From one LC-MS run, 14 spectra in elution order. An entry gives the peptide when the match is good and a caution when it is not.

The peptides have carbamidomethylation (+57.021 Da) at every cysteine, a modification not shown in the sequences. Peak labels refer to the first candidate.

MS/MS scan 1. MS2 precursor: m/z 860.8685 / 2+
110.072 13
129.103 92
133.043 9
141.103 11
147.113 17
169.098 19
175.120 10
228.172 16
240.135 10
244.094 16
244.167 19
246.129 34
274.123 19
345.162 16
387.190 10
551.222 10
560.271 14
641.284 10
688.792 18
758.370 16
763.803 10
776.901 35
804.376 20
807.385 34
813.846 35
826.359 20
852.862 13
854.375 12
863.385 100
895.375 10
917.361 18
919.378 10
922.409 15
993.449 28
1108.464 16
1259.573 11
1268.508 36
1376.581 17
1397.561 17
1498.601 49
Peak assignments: 147.113 is y1 +K, 804.376 is y7, 1376.581 is y12, 688.792 is y12 2+, 274.123 is b2 +CL, 345.162 is b3 +A, 917.361 is b8, 129.103 is y1-H2O, 387.190 is y3-H2O, 133.043 is a1, 246.129 is a2, 110.072 is imm. H
Candidates:
1. CLAPHNSDPNSTEEK with a sodium ion in place of a proton (+21.982 Da); the site is not settled | weak

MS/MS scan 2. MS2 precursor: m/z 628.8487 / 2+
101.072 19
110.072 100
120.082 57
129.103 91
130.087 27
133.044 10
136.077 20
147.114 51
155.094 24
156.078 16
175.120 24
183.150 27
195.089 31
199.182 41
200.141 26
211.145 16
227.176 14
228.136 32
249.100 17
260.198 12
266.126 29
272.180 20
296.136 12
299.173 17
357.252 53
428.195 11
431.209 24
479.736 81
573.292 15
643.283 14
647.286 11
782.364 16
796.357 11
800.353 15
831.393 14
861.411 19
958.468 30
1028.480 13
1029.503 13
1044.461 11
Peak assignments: 147.114 is y1 +K, 260.198 is y2 +I, 357.252 is y3 +P, 272.180 is y5 2+ +SV, 266.126 is b2 +HQ, 129.103 is y1-H2O, 130.087 is y1-NH3, 249.100 is b2-NH3, 782.364 is b7-H2O, 299.173 is int QAV, 101.072 is imm. Q, 110.072 is imm. H, 136.077 is imm. Y
Candidates:
1. HQAVNYSVPIK isolated at M+1 | very strong
Formula: C57H90N16O16 | Bond coverage: 5 of 10 | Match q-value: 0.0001 | Taxon: Candida albicans

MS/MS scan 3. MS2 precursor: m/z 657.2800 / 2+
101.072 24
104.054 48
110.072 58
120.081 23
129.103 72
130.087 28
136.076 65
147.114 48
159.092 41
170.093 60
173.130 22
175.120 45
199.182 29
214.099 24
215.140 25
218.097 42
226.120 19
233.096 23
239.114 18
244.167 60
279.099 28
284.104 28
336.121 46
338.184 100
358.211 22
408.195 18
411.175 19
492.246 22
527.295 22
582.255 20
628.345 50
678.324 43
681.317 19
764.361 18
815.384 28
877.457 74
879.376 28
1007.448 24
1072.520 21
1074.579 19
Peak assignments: 147.114 is y1 +K, 129.103 is y1-H2O, 130.087 is y1-NH3, 233.096 is a2, 104.054 is imm. M, 110.072 is imm. H, 120.081 is imm. F, 136.076 is imm. Y
Candidates:
1. MEDYFHGDTAK | very weak

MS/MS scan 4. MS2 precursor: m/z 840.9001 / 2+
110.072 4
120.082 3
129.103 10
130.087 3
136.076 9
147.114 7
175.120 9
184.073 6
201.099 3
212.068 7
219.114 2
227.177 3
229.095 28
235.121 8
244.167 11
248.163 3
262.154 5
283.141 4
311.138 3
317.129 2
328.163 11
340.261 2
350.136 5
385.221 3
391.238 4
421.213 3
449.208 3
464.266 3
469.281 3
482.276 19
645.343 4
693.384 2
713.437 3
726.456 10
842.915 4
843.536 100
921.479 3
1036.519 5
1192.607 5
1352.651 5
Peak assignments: 147.114 is y1 +K, 248.163 is y2 +T, 385.221 is y3 +H, 482.276 is y4 +P, 645.343 is y5 +Y, 921.479 is y7 +LY, 1036.519 is y8 +D, 1192.607 is y10 +GV, 1352.651 is y11 +C, 229.095 is b2 +NN, 328.163 is b3 +V, 129.103 is y1-H2O, 130.087 is y1-NH3, 464.266 is y4-H2O, 212.068 is b2-NH3, 311.138 is b3-NH3, 201.099 is a2, 317.129 is int VCG, 110.072 is imm. H, 136.076 is imm. Y
Candidates:
1. NNVCGVDLYYPHTK isolated at M+1 | very strong
Formula: C74H110N20O23S | Bond coverage: 10 of 13 | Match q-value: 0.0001 | Taxon: Candida albicans

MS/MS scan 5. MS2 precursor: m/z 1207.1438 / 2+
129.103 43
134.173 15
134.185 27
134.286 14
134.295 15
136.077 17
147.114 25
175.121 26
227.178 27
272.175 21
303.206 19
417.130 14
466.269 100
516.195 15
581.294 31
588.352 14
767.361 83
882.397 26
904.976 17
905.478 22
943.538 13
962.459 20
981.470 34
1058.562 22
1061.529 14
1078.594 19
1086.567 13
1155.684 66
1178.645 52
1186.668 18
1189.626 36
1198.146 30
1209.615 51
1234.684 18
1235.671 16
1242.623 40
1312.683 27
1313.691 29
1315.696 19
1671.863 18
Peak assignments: 175.121 is y1 +R, 588.352 is y5, 943.538 is y8 +NQI, 1058.562 is y9 +D, 1186.668 is y10 +K, 1315.696 is y11 +E, 1671.863 is y14 +ENL, 1209.615 is b10-NH3, 1198.146 is precursor-NH3 2+
Candidates:
1. IKELEQENLEKDNQIQALTR isolated at M+1 | moderate
2. IKELEQ(+0.98)ENLEKDNQIQALTR | very weak
Taxon: Candida albicans

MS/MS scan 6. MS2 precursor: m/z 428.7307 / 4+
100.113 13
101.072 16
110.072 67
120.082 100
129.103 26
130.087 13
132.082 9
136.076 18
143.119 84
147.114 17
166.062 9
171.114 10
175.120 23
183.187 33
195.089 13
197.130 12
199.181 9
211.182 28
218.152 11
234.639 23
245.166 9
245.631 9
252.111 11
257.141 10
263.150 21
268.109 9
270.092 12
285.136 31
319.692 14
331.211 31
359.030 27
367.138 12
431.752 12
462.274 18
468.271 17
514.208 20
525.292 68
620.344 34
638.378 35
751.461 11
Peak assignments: 175.120 is y1 +R, 331.211 is y3 +GV, 468.271 is y4 +H, 234.639 is y4 2+, 525.292 is y5 +G, 263.150 is y5 2+, 638.378 is y6 +L, 319.692 is y6 2+, 751.461 is y7 +L, 171.114 is b2 +GL, 431.752 is y8-NH3 2+, 143.119 is a2, 195.089 is int GH, 252.111 is int HN, 257.141 is int FH-CO, 285.136 is int FH, 367.138 is int HND, 514.208 is int FHND, 101.072 is imm. Q, 110.072 is imm. H, 120.082 is imm. F
Candidates:
1. GLFHNDFQLLGHGVR isolated at M+2 | very strong
Formula: C78H116N24O20 | Bond coverage: 7 of 14 | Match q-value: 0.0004 | Taxon: Candida albicans

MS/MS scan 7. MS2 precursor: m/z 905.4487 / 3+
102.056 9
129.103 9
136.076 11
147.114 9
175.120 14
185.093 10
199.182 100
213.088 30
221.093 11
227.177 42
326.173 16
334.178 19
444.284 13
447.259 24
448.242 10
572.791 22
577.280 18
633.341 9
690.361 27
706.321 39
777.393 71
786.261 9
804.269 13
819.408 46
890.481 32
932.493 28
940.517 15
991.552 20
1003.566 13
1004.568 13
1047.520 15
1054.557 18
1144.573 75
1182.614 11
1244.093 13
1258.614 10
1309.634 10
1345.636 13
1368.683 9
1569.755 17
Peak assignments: 175.120 is y1 +R, 448.242 is y3 +LC, 577.280 is y4 +E, 706.321 is y5 +E, 819.408 is y6 +I, 932.493 is y7 +I, 1047.520 is y8 +D, 1144.573 is y9 +P, 572.791 is y9 2+, 1258.614 is y10 +N, 1345.636 is y11 +S, 1244.093 is y21 2+, 227.177 is b2 +II, 940.517 is b8, 1054.557 is b9 +N, 1182.614 is b10 +Q, 1368.683 is b12 +GE, 1569.755 is b14 +SN, 199.182 is a2, 185.093 is int PD-CO, 213.088 is int PD, 326.173 is int PDI, 102.056 is imm. E
Candidates:
1. IIEADRELNQGESNPDIIEELCR isolated at M+1 | very strong
Formula: C112H185N33O43S | Bond coverage: 14 of 22 | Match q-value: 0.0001 | Taxon: Candida albicans

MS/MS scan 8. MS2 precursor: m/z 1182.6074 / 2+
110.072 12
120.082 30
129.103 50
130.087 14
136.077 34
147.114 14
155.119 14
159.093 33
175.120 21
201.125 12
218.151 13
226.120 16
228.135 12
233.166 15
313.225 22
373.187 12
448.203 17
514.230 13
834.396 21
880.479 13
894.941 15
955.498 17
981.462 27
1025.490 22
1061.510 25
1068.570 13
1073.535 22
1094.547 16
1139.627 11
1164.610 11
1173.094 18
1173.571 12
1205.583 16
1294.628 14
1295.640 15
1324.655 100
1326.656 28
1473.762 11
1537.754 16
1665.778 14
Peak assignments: 147.114 is y1 +K, 218.151 is y2 +A, 448.203 is y4 +DD, 834.396 is y8, 981.462 is y9 +F, 1094.547 is y10 +I, 1294.628 is y12 +AE, 1665.778 is y15 +EEL, 1025.490 is y18 2+ +PTW, 313.225 is b3 +KLA, 955.498 is b8, 1068.570 is b9 +L, 129.103 is y1-H2O, 130.087 is y1-NH3, 201.125 is y2-NH3, 1205.583 is y11-H2O, 1173.094 is precursor-NH3 2+, 514.230 is int PTWE, 120.082 is imm. F, 159.093 is imm. W, 1295.640 is y12 13C
Candidates:
1. KLAPTWEELAEIFGSNKDDAK isolated at M+2 | very strong
Formula: C106H164N26O35 | Bond coverage: 10 of 20 | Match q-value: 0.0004 | Taxon: Candida albicans

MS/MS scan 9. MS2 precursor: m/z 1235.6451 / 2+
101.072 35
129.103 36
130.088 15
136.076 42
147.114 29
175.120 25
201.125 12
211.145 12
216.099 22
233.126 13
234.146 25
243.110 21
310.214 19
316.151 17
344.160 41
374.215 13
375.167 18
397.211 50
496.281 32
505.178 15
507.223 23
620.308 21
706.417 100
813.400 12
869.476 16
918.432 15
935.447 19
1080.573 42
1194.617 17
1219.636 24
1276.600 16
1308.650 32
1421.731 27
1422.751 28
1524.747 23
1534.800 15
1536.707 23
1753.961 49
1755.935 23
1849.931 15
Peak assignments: 147.114 is y1 +K, 234.146 is y2 +S, 397.211 is y3 +Y, 496.281 is y4 +V, 706.417 is y6 +PI, 869.476 is y7 +Y, 1080.573 is y9 +PN, 1194.617 is y10 +N, 1308.650 is y11 +N, 1421.731 is y12 +I, 1534.800 is y13 +L, 216.099 is b2 +TN, 344.160 is b3 +Q, 507.223 is b4 +Y, 620.308 is b5 +L, 935.447 is b8 +SDL, 129.103 is y1-H2O, 130.088 is y1-NH3, 918.432 is b8-NH3, 201.125 is int LS, 211.145 is int PI, 243.110 is int NQ, 310.214 is int PIV, 316.151 is int LSD, 375.167 is int PNY, 101.072 is imm. Q, 136.076 is imm. Y
Candidates:
1. TNQYLSDLLINNPNYPIVYSK isolated at M+1 | very strong
Formula: C113H173N27O35 | Bond coverage: 15 of 20 | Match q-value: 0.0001 | Taxon: Candida albicans

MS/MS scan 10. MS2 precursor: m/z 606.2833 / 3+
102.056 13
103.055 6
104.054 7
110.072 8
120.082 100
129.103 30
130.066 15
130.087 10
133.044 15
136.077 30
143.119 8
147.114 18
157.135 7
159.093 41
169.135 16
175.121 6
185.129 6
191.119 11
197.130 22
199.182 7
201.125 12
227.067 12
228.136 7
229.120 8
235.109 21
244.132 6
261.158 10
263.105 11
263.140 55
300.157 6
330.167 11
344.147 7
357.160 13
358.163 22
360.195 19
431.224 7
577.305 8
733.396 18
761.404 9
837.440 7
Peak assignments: 147.114 is y1 +K, 577.305 is y5, 733.396 is y7 +GV, 244.132 is b2 +DK, 129.103 is y1-H2O, 130.087 is y1-NH3, 300.157 is int LDA, 102.056 is imm. E, 104.054 is imm. M, 120.082 is imm. F, 159.093 is imm. W
Candidates:
1. DKFDDEWFGVLDAMK isolated at M+1 | moderate

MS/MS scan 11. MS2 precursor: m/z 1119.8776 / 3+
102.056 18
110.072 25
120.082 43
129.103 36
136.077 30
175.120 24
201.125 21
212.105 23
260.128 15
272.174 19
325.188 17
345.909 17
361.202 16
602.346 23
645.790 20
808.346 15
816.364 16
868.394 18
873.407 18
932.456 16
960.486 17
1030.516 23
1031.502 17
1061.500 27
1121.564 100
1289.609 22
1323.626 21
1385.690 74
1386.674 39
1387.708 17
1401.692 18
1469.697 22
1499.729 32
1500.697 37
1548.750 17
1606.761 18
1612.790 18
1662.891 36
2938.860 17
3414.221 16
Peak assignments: 175.120 is y1 +R, 361.202 is y2 +W, 602.346 is y4 +QI, 932.456 is y7 +TND, 1061.500 is y8 +E, 1385.690 is y11 +PNI, 1499.729 is y12 +N, 1612.790 is y13 +I, 816.364 is b13 2+, 325.188 is int INP, 102.056 is imm. E, 110.072 is imm. H, 120.082 is imm. F, 136.077 is imm. Y
Candidates:
1. ICNHPFVYEEVENLINPNIETNDQIWR isolated at M+1 | moderate

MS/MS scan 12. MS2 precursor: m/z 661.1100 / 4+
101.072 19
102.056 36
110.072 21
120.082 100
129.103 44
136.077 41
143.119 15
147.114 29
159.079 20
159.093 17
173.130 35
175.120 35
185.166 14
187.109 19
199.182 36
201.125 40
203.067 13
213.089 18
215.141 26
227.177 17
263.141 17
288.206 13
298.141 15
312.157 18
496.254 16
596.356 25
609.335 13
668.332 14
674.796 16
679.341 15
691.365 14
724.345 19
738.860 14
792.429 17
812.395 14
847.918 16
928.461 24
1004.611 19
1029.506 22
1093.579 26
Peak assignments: none made
Candidates: no peptide assigned

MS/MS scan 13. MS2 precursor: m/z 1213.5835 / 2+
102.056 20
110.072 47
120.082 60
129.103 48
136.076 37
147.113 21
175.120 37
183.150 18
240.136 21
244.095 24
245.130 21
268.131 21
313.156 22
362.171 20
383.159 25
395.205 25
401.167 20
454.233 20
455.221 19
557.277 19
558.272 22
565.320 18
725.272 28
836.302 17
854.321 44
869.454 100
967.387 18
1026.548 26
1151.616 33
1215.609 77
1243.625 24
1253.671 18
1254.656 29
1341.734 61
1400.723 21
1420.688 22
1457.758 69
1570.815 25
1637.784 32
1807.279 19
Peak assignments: 175.120 is y1 +R, 395.205 is y3 +GY, 565.320 is y5 +GL, 1026.548 is y9, 1253.671 is y12 +GGI, 1400.723 is y13 +F, 1457.758 is y14 +G, 1570.815 is y15 +I, 725.272 is b6, 854.321 is b7 +E, 967.387 is b8 +I, 836.302 is b7-H2O, 102.056 is imm. E, 110.072 is imm. H, 120.082 is imm. F, 136.076 is imm. Y
Candidates:
1. LEDHDDEIGFGGISNLFGLGYR isolated at M+2 | strong
Formula: C108H158N28O36 | Bond coverage: 9 of 21 | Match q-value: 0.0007 | Taxon: Candida albicans

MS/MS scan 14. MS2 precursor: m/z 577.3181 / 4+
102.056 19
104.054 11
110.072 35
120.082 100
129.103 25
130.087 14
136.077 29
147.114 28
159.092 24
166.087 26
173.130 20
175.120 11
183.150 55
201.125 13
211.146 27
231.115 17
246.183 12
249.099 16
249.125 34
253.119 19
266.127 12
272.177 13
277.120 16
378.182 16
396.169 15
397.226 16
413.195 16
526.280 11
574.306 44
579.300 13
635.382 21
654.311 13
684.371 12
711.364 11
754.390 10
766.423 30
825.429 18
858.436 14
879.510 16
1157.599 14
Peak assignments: 147.114 is y1 +K, 378.182 is y3 +CA, 574.306 is y5 +PV, 711.364 is y6 +H, 858.436 is y7 +F, 1157.599 is y9 +WL, 579.300 is y9 2+, 684.371 is y11 2+ +PI, 266.127 is b2 +QH, 413.195 is b3 +F, 526.280 is b4 +L, 754.390 is b6 +VE, 825.429 is b7 +A, 129.103 is y1-H2O, 130.087 is y1-NH3, 201.125 is y2-NH3, 249.099 is b2-NH3, 396.169 is b3-NH3, 183.150 is int LP-CO, 211.146 is int LP, 397.226 is int PIW, 102.056 is imm. E, 110.072 is imm. H, 120.082 is imm. F, 159.092 is imm. W
Candidates:
1. QHFLVEALPIWLFHPVCAK isolated at M+1 | very strong
Formula: C112H165N27O24S | Bond coverage: 12 of 18 | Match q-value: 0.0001 | Taxon: Candida albicans

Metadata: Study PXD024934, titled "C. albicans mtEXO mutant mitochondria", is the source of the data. The sample material stems from Candida albicans. The sample: material: isolated mitochondria; extract: FASP trypsin digest. Digestion protease: trypsin. Instrument and fragmentation method: LTQ Orbitrap Elite, HCD.